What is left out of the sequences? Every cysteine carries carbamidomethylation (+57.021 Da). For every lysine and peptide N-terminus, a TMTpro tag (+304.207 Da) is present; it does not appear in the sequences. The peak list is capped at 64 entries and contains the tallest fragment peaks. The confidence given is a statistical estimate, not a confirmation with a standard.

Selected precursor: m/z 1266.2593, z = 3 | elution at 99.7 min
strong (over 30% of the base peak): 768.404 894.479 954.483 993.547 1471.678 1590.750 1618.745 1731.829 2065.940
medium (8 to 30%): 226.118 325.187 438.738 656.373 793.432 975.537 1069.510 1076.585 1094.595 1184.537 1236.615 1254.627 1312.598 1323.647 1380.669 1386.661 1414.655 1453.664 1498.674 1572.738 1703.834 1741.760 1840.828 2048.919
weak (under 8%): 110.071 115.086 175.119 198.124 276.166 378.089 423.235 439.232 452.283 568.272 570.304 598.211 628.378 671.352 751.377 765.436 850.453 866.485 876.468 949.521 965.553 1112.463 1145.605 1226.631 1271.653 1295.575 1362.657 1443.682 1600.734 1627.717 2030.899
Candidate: FGFHTVTCCGFIPQVNEWQDDWPTFFTR (99%)
Mods: only the fixed ones
Calculated mass: 3795.7563 Da
Error: -0.1 ppm
Explained intensity: 91%
Cleavages seen: 25 of 27
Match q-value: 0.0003
Ion assignments: 110.071 is Imm-H, 175.119 is y1, 198.124 is int(PQ-CO), 226.118 is int(PQ), 276.166 is y2, 325.187 is int(PQV), 378.089 is int(CCG), 423.235 is y3, 438.738 is b5-H2O++, 439.232 is int(HTVT), 452.283 is b1, 568.272 is int(PQVNE), 570.304 is y4, 628.378 is a3, 656.373 is b3, 671.352 is y5, 751.377 is y6-NH3, 765.436 is a4, 768.404 is y6, 793.432 is b4, 866.485 is a5, 876.468 is b5-H2O, 894.479 is b5, 954.483 is y7, 965.553 is a6, 975.537 is b6-H2O, 993.547 is b6, 1069.510 is y8, 1076.585 is b7-H2O, 1094.595 is b7, 1184.537 is y9, 1226.631 is a8, 1236.615 is b8-H2O, 1254.627 is b8, 1295.575 is y10-NH3, 1312.598 is y10, 1386.661 is a9, 1414.655 is b9, 1443.682 is a10, 1453.664 is b10-H2O, 1471.678 is b10, 1498.674 is y11, 1590.750 is a11, 1600.734 is b11-H2O, 1618.745 is b11, 1627.717 is y12, 1703.834 is a12, 1731.829 is b12, 1741.760 is y13, 1840.828 is y14, 2048.919 is y16-NH3, 2065.940 is y16

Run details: Species: Rattus norvegicus. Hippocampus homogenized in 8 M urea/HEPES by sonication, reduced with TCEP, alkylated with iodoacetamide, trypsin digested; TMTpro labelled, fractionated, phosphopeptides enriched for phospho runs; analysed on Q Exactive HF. Proteins were digested with trypsin. Analysis was carried out on Q Exactive HF.